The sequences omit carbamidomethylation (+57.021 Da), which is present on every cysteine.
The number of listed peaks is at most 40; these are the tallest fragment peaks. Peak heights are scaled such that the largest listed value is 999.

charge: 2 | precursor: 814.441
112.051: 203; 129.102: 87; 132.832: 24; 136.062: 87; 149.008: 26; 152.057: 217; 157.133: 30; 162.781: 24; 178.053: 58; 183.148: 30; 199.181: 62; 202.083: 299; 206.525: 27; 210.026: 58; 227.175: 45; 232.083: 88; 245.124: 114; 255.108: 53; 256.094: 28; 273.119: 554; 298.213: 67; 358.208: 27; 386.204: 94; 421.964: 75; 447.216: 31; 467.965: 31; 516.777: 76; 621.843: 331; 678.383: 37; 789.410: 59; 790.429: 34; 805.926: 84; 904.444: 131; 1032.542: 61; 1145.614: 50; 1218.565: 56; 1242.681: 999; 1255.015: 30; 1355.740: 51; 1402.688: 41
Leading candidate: NSAIPLKDLTNTNAR
Est. probability: 99%
Mods: none
Theoretical neutral mass: 1626.8689 Da
Share of listed intensity explained: 68%
Cleavages seen: 7 of 14
Precursor neutral mass: 1626.867 Da
Residues the ladder does not order: N1-S2, L9-R15
Fragment annotation:
  789.410 y7
  904.444 y8
  1032.542 y9
  516.777 y9²⁺
  1145.614 y10
  1242.681 y11
  621.843 y11²⁺
  1355.740 y12
  678.383 y12²⁺
  202.083 b2
  273.119 b3
  386.204 b4
  255.108 b3-H2O
  256.094 b3-NH3
  245.124 a3
  358.208 a4
  805.926 precursor-NH3²⁺
Another precursor seems to contribute: LIAIDQDQTAIDNAK, 2+, precursor 814.93. Ions: b2 227.175, b3 298.213, y4 447.216, y11 1218.565, y13 1402.688

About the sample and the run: Material from Staphylococcus aureus was analysed. Recorded for this sample: material: cytoplasmic proteins; method: label-free nanoLC-MS/MS. Digestion of the proteins employed trypsin.